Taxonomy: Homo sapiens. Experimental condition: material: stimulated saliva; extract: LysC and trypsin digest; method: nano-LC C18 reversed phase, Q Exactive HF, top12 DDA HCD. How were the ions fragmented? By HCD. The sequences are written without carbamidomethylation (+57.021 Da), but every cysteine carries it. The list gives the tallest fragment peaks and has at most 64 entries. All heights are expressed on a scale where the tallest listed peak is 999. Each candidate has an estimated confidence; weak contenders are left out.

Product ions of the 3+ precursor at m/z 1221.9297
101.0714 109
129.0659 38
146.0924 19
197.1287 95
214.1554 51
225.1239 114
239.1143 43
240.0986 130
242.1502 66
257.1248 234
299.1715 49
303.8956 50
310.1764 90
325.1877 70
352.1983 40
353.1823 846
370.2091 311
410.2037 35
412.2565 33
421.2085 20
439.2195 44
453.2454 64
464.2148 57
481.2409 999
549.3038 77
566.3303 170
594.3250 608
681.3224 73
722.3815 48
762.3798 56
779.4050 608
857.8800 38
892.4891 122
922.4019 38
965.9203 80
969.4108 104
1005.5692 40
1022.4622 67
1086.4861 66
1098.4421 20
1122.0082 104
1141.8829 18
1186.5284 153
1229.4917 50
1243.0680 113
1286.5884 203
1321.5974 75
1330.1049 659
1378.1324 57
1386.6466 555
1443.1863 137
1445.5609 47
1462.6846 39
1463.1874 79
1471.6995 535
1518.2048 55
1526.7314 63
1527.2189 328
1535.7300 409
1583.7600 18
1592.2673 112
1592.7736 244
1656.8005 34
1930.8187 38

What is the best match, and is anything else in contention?
[-17.0265]-QLQQIQGLISSIEAQLSELRSEMECQNQEYK
P(correct): 99%

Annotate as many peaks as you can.
  101.07 immonium Q
  197.13 a_2
  214.16 int. LQ-28
  225.12 b_2
  242.15 int. LQ
  257.12 int. QQ
  299.17 int. IQG
  310.18 y_2
  325.19 a_3
  353.18 b_3
  370.21 int. LQQ
  412.26 int. IQGL
  421.21 y_3-18
  439.22 y_3
  453.25 a_4
  464.21 b_4-17
  481.24 b_4
  566.33 a_5
  594.33 b_5
  681.32 y_5
  722.38 b_6
  762.38 b_7-17
  779.41 b_7
  857.88 y_13^2+
  892.49 b_8
  922.40 y_14^2+
  965.92 y_15^2+
  969.41 y_7
  1005.57 b_9
  1022.46 y_16^2+
  1086.49 y_17^2+
  1122.01 y_18^2+
  1186.53 y_19^2+
  1229.49 y_9
  1243.07 y_20^2+
  1286.59 y_21^2+
  1321.60 y_22-17^2+
  1330.10 y_22^2+
  1378.13 y_23-17^2+
  1386.65 y_23^2+
  1443.19 y_24^2+
  1445.56 y_11
  1462.68 y_25-18^2+
  1463.19 y_25-17^2+
  1471.70 y_25^2+
  1526.73 y_26-18^2+
  1527.22 y_26-17^2+
  1535.73 y_26^2+
  1583.76 y_27-17^2+
  1592.27 y_27^2+
  1592.77 y_27^2+ M+1
  1930.82 y_15

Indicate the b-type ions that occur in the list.
b2, b3, b4, b5, b6, b7, b8 and b9.

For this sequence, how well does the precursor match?
Theoretical m/z 1221.9258; mass error +3.2 ppm.

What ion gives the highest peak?
The ion b_4 gives the peak at m/z 481.2409; it corresponds to the first 4 residues (QLQQ), charge 1+.